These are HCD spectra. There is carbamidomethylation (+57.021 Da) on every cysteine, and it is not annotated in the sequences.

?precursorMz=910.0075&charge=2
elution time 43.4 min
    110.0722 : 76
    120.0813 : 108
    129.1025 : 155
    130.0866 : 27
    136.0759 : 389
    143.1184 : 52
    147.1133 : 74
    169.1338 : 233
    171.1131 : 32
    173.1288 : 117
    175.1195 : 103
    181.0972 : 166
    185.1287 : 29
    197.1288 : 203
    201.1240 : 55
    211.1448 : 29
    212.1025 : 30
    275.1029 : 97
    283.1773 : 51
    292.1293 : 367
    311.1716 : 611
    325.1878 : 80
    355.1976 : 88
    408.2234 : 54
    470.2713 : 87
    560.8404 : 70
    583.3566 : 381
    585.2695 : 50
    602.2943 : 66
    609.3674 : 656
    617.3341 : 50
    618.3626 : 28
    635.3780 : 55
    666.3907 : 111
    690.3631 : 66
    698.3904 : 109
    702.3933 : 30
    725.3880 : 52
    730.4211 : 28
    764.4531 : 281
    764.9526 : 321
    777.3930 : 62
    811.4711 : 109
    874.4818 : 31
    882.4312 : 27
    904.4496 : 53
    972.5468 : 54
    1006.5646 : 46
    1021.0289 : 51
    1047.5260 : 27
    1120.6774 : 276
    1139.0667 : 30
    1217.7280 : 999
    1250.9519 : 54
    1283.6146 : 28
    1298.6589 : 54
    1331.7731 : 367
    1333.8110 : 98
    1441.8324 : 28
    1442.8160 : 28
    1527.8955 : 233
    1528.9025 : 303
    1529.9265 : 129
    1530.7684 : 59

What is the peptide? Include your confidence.
YQPVNPPIVIDLPTPR (99%)

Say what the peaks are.
y(11) 1217.7280, y(11) 2+ 609.3674, internal PVN 311.1716, immonium Y 136.0759, y(5) 583.3566, b(2) 292.1293, y(12) 1331.7731, y(14) 2+ 13C 764.9526, y(14) 13C 1528.9025, y(14) 2+ 764.4531, y(10) 1120.6774, internal PV-CO 169.1338, y(14) 1527.8955, internal PV 197.1288, y(12) 2+ 666.3907, y(6) 698.3904, y(7) 811.4711, y(1) 175.1195, b(2)-NH3 275.1029, y(4) 470.2713, internal QPV 325.1878, y(10) 2+ 560.8404, b(5) 602.2943, internal PPIVID 635.3780, internal PVNP 408.2234, b(5)-NH3 585.2695, internal NP 212.1025, internal PI 211.1448, internal PVNPPI 618.3626

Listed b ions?
b2 and b5.